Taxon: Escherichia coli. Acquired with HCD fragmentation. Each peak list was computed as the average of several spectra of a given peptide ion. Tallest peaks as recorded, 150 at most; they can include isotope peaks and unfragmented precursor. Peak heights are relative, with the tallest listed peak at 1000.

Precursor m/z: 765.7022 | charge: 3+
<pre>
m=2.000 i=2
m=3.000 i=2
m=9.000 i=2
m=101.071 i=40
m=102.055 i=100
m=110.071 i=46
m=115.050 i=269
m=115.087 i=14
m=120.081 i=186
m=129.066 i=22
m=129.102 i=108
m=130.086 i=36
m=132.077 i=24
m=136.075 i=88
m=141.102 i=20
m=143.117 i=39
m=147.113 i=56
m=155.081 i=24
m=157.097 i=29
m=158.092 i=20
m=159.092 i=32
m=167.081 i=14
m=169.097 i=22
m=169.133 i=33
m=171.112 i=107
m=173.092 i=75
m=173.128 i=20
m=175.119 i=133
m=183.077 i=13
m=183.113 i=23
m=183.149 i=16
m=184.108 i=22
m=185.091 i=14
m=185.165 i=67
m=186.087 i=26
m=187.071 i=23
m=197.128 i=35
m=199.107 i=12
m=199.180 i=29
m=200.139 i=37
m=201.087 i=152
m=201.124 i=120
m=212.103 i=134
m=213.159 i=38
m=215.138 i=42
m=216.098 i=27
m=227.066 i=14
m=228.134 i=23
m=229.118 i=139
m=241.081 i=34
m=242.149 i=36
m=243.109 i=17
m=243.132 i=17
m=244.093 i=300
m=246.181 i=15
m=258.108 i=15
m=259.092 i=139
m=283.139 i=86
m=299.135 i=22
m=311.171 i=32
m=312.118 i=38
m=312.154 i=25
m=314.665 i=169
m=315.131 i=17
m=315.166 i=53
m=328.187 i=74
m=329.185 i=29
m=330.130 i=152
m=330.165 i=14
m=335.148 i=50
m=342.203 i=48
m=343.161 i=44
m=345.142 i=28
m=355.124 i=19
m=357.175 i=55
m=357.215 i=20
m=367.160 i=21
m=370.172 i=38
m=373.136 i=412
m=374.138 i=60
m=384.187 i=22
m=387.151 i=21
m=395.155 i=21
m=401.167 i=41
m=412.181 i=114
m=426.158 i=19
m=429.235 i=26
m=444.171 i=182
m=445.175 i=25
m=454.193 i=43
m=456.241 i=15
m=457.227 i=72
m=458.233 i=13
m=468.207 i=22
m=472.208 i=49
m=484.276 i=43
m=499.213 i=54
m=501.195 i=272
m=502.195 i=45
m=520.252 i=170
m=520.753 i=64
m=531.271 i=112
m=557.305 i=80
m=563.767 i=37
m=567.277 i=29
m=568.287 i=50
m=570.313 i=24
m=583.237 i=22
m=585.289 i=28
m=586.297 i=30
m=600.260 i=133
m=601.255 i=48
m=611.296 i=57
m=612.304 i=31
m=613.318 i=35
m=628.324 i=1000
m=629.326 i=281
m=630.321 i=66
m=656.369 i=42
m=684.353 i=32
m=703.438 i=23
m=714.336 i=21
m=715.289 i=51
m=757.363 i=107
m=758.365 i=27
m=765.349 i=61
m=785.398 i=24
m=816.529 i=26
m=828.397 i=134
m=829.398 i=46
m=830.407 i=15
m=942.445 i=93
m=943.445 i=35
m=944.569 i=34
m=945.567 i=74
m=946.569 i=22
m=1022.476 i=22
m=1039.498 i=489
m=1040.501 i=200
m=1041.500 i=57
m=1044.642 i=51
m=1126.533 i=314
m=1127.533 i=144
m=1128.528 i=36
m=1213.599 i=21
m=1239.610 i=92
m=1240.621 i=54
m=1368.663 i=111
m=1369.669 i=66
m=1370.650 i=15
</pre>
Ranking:
  [Carbamyl]-AEEAGVDLVEISPNAEPPVC[Carbamidomethyl]R - secure
PTMs: carbamylation on the N-terminus and carbamidomethylation on C20 | Formula: C96H155N27O36S | Calculated mass: 2294.0849 Da | Share of listed intensity explained: 79% | Bond coverage: 17 of 20 | Organism: Escherichia coli | Order not fixed by the main ion series: L8-V9, N14-A15, P18-V19
Fragment assignments: internal-AG-CO = 101.071; immonium E = 102.055; b1 = 115.050; internal-AG = 129.066; internal-GV-CO = 129.102; internal-GV = 157.097; y1-NH3 = 158.092; internal-SP-H2O = 167.081; internal-PV-CO = 169.133; internal-EA-CO = 173.092; internal-IS-CO = 173.128; y1 = 175.119; internal-EA-H2O = 183.077; internal-IS-H2O = 183.113; internal-PN-CO = 184.108; internal-SP = 185.091; internal-LV-CO = 185.165; internal-NA = 186.087; internal-PV = 197.128; internal-EA = 201.087; internal-IS = 201.124; internal-PN = 212.103; internal-LV = 213.159; internal-EI-CO = 215.138; a2 = 216.098; internal-AGV = 228.134; internal-DL = 229.118; internal-EE-H2O = 241.081; internal-EI = 243.132; b2 = 244.093; internal-EAG = 258.108; internal-EE = 259.092; internal-PNA = 283.139; internal-SPN = 299.135; internal-EEA-H2O = 312.118; internal-EIS-H2O = 312.154; y5^2 = 314.665; internal-NAE = 315.131; y5^2 isotope = 315.166; internal-VDL = 328.187; internal-VDL isotope = 329.185; internal-EEA = 330.130; internal-EIS = 330.165; y2 = 335.148; internal-LVE = 342.203; internal-AGVD = 343.161; a3 = 345.142; b3-H2O = 355.124; internal-EAGV = 357.175; internal-SPNA = 370.172; b3 = 373.136; b3 isotope = 374.138; internal-EEAG = 387.151; internal-PNAE = 412.181; b4-H2O = 426.158; internal-VEIS = 429.235; b4 = 444.171; b4 isotope = 445.175; internal-DLVE = 457.227; internal-DLVE isotope = 458.233; b5 = 501.195; b5 isotope = 502.195; y9^2 = 520.252; y9^2 isotope = 520.753; y4 = 531.271; y10^2 = 563.767; b6 = 600.260; b6 isotope = 601.255; y5-NH3 = 611.296; y5-NH3 isotope = 612.304; y5 = 628.324; y5 isotope = 629.326; y5 2nd isotope = 630.321; b7 = 715.289; y6 = 757.363; y6 isotope = 758.365; y8 = 942.445; y8 isotope = 943.445; y9-NH3 = 1022.476; y9 = 1039.498; y9 isotope = 1040.501; y9 2nd isotope = 1041.500; y10 = 1126.533; y10 isotope = 1127.533; y10 2nd isotope = 1128.528; y11 = 1239.610; y11 isotope = 1240.621; y12 = 1368.663; y12 isotope = 1369.669; y12 2nd isotope = 1370.650